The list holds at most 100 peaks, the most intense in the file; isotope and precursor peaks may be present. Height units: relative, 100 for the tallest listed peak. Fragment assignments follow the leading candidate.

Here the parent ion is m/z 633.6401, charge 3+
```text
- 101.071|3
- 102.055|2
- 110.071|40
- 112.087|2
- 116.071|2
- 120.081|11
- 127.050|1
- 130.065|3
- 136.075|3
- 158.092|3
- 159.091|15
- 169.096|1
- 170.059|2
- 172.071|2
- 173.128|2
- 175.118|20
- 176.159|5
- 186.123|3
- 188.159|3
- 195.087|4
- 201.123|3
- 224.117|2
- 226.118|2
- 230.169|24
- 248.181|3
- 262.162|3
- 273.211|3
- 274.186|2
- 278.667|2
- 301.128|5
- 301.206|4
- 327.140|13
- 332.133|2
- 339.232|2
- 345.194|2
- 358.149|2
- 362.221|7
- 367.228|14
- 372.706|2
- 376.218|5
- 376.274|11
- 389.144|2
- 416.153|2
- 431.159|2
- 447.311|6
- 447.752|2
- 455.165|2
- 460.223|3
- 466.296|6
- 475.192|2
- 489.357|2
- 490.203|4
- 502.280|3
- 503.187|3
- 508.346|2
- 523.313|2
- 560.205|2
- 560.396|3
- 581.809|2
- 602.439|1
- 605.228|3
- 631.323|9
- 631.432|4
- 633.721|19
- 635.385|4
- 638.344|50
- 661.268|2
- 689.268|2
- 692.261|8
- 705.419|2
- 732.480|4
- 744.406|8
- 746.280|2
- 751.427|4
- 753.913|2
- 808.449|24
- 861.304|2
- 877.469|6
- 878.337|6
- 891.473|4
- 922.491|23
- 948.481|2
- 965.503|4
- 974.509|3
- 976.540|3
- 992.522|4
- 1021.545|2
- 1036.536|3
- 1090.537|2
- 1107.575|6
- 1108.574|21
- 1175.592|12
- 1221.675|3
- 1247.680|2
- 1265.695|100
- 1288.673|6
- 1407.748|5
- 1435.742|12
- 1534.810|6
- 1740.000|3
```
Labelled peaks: 327.140 (y3+); 490.203 (y4+); 605.228 (y5+); 692.261 (y6+); 878.337 (y7+); 367.228 (b1+); 466.296 (b2+); 523.313 (b3+); 262.162 (b3++); 638.344 (b4+); 751.427 (b5+); 376.218 (b5++); 808.449 (b6+); 922.491 (b7+); 172.071 (y2-H2O+); 431.159 (y7-NH3++); 502.280 (b8-H2O++); 339.232 (a1+); 358.149 (int(YHG)); 389.144 (int(WSD)); 416.153 (int(DYH)); 503.187 (int(SDYH)); 110.071 (H immonium); 136.075 (Y immonium); 159.091 (W immonium); 230.169 (tag ion)
Proposed sequence: (+229.16)-HVGDLGNVWSDYHGN
Probability: 99%
PTMs: a TMT 6/10/11-plex tag on the N-terminus
Molecular formula: C81[13C]4H120N23[15N]O26
Theoretical neutral mass: 1897.8910 Da
Precursor mass error: +3.9 ppm
Specificity: one end was not made by the enzyme

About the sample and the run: The specimen is from Nematostella vectensis. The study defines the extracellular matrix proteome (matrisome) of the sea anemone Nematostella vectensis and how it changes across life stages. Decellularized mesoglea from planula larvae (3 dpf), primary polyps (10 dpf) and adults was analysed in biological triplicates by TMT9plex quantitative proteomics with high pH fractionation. Sample details: material: decellularized mesoglea (extracellular matrix). The digest was prepared with trypsin. These spectra were measured on Q Exactive.